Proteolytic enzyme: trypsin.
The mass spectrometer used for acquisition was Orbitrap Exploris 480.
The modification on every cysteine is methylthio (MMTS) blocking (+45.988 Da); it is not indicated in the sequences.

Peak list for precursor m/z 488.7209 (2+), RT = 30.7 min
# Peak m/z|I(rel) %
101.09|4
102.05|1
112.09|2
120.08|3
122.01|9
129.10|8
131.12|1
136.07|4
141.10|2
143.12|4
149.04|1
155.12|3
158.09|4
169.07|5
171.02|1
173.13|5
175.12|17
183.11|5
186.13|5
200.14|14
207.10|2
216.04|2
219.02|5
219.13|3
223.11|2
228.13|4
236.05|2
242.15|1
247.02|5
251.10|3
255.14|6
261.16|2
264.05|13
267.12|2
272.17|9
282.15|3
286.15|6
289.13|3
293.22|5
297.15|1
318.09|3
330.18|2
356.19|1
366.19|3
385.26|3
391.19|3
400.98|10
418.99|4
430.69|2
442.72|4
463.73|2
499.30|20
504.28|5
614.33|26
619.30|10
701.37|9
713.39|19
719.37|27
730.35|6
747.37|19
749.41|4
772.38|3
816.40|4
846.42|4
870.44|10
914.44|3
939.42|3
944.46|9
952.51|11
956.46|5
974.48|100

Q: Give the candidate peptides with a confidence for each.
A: CNVDNLPR, 0.99

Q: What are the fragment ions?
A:
112.09	immonium R-NH3
122.01	a1
158.09	y1-NH3
175.12	y1
236.05	a2
247.02	b2-NH3
255.14	y2-NH3
264.05	b2
272.17	y2
385.26	y3
499.30	y4
614.33	y5
713.39	y6

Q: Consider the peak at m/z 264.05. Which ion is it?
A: The signal at m/z 264.05 corresponds to b2, namely the first 2 residues (CN), charge 1+.